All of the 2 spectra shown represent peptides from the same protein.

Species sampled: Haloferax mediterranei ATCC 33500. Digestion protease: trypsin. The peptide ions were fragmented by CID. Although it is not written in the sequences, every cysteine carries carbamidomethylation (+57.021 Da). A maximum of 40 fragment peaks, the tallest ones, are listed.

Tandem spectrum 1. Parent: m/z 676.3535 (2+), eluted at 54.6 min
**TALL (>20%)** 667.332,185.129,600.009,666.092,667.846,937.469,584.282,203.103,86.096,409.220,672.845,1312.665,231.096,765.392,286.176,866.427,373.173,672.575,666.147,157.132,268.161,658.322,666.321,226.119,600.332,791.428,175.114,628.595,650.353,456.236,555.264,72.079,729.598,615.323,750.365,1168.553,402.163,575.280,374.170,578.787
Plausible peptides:
#1 ALTEATDLQFSR 99%
Identified fragments:
* 86.10 = imm L/I
* 157.13 = a2
* 185.13 = b2
* 203.10 = TE-CO internal
* 231.10 = TE internal
* 268.16 = b3-H2O
* 286.18 = b3
* 409.22 = y3
* 575.28 = y10-H2O++
* 584.28 = y10++
* 650.35 = y5
* 667.33 = parent-H2O++
* 667.85 = parent-NH3++
* 765.39 = y6
* 866.43 = y7
* 937.47 = y8

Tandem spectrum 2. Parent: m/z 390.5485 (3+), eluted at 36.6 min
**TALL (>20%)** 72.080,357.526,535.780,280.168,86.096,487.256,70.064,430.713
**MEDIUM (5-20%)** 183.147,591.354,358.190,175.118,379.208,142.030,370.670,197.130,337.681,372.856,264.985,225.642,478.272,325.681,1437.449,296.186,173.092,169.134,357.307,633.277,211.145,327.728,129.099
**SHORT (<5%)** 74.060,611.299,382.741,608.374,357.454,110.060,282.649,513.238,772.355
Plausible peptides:
#1 VPIADDIRDR 99%
Identified fragments:
* 70.06 = imm P
* 72.08 = imm V
* 86.10 = imm L/I
* 169.13 = a2
* 175.12 = y1
* 183.15 = PI-CO internal
* 197.13 = b2
* 211.15 = PI internal
* 280.17 = y4++
* 337.68 = y5++
* 357.53 = y9+++
* 430.71 = y7++
* 487.26 = y8++
* 535.78 = y9++
* 611.30 = b6
* 772.36 = y6-NH3

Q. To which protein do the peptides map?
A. ATPase AAA (moxR4, I3R418).

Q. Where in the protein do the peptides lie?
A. ALTEATDLQFSR (97-108), VPIADDIRDR (259-268).

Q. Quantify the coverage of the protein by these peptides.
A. 22 out of 349 residues (6%).